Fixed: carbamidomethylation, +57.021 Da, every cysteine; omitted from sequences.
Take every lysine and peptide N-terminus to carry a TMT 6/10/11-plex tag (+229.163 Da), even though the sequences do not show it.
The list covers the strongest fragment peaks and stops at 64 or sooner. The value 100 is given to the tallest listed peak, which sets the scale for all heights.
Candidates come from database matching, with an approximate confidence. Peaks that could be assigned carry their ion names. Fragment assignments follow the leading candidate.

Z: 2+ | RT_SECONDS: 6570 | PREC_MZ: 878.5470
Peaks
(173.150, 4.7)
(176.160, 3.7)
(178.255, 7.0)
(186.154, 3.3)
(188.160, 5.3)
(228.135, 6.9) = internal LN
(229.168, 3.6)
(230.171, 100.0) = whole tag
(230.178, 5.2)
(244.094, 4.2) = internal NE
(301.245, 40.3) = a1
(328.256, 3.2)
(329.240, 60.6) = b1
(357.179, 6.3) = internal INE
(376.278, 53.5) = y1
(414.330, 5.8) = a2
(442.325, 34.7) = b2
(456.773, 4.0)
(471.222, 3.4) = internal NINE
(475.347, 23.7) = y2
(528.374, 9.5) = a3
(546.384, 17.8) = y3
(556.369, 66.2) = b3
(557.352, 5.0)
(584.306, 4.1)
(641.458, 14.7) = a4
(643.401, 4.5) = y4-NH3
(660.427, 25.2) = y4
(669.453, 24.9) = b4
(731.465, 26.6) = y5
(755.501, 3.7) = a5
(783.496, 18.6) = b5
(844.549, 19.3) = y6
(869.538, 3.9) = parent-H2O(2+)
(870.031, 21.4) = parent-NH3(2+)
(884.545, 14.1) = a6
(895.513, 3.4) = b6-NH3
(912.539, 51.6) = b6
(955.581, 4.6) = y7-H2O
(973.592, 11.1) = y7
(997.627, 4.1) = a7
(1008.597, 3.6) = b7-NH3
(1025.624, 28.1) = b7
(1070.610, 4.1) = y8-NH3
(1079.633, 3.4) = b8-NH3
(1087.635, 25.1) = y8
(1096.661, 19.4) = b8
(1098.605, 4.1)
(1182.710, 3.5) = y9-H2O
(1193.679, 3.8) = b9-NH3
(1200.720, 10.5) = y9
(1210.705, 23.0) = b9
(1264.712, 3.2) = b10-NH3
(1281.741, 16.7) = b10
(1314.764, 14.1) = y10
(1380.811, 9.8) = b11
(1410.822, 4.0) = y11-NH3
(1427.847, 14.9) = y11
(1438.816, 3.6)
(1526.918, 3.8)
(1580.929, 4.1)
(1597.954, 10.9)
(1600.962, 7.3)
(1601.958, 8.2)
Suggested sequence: VLNINELANAVK (near certain)
PTMs: only the fixed ones
Share of listed intensity explained: 91%
Protein: PilT protein domain protein (Dhaf_0393, B8G1T7)
Position in protein: 290-301
Organism: Desulfitobacterium hafniense
Order taken from the database: none

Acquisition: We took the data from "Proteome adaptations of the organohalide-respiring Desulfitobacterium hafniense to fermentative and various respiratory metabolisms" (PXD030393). The sample analysed here came from Desulfitobacterium hafniense DCB-2. Enzyme: trypsin. Acquisition details: instrument Orbitrap Fusion Lumos, fragmentation HCD.